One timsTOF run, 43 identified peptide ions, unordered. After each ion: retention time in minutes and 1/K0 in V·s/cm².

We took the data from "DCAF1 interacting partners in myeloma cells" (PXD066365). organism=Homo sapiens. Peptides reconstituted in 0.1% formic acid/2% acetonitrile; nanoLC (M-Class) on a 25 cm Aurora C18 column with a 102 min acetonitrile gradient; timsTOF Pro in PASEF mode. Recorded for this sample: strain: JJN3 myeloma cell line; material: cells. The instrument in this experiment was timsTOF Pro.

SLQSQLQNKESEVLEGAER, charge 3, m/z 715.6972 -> 1/K0 0.860, RT 78.9 min
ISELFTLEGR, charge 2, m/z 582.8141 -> 1/K0 0.869, RT 80.3 min
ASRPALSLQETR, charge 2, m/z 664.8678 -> 1/K0 0.938, RT 41.8 min
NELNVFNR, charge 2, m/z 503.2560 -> 1/K0 0.828, RT 57.3 min
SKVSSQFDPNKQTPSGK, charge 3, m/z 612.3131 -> 1/K0 0.803, RT 33.6 min
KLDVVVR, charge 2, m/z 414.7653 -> 1/K0 0.768, RT 36.0 min
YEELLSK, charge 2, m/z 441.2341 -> 1/K0 0.811, RT 39.6 min
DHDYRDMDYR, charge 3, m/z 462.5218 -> 1/K0 0.738, RT 38.3 min
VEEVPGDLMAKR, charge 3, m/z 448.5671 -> 1/K0 0.753, RT 54.6 min
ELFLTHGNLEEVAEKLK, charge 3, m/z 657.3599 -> 1/K0 0.903, RT 88.3 min
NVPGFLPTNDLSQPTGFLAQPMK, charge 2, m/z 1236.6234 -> 1/K0 1.272, RT 103.0 min
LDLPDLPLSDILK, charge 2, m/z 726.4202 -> 1/K0 1.017, RT 110.4 min
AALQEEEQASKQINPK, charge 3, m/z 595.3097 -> 1/K0 0.801, RT 46.2 min
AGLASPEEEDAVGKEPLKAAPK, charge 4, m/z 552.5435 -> 1/K0 0.860, RT 56.1 min
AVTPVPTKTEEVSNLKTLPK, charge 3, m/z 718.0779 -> 1/K0 0.947, RT 59.6 min
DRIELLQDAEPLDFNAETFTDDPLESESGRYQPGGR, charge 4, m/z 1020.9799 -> 1/K0 0.964, RT 103.2 min
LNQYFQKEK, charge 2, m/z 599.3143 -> 1/K0 0.911, RT 34.1 min
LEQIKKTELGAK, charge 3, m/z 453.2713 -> 1/K0 0.748, RT 33.3 min
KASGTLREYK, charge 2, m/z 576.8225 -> 1/K0 0.876, RT 14.2 min
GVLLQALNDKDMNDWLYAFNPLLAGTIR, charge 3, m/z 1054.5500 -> 1/K0 1.038, RT 117.3 min
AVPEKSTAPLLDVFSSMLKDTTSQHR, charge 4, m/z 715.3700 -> 1/K0 0.936, RT 102.0 min
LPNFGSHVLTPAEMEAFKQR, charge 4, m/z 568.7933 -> 1/K0 0.872, RT 84.2 min
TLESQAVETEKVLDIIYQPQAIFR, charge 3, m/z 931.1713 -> 1/K0 0.983, RT 110.2 min
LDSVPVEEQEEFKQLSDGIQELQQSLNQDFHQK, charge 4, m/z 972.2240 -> 1/K0 1.097, RT 112.5 min
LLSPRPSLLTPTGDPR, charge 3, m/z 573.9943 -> 1/K0 0.849, RT 68.5 min
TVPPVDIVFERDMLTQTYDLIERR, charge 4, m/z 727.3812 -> 1/K0 0.950, RT 109.1 min
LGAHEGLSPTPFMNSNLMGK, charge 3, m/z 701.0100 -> 1/K0 0.850, RT 82.9 min
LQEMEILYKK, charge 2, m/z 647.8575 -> 1/K0 0.949, RT 59.5 min
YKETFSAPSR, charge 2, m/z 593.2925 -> 1/K0 0.866, RT 38.2 min
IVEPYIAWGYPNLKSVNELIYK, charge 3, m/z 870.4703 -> 1/K0 0.971, RT 105.8 min
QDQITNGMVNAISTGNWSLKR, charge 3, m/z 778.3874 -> 1/K0 1.003, RT 90.3 min
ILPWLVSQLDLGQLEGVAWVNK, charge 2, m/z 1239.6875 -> 1/K0 1.331, RT 116.0 min
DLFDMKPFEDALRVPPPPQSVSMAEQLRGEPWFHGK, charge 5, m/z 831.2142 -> 1/K0 1.045, RT 107.3 min
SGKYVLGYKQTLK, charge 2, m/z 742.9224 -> 1/K0 1.023, RT 42.0 min
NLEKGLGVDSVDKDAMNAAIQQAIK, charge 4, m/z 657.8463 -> 1/K0 0.897, RT 89.3 min
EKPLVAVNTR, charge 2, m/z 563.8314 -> 1/K0 0.879, RT 37.0 min
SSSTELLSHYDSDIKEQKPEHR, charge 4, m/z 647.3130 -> 1/K0 0.867, RT 50.3 min
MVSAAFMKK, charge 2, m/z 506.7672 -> 1/K0 0.852, RT 41.7 min
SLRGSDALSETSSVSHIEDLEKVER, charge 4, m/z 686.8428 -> 1/K0 0.929, RT 74.4 min
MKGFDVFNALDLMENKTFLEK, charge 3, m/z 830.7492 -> 1/K0 1.013, RT 107.4 min
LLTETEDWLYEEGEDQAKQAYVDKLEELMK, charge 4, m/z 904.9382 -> 1/K0 1.067, RT 107.4 min
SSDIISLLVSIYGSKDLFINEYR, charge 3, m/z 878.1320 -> 1/K0 1.093, RT 117.3 min
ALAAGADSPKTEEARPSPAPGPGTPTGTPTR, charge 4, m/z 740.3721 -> 1/K0 0.911, RT 48.2 min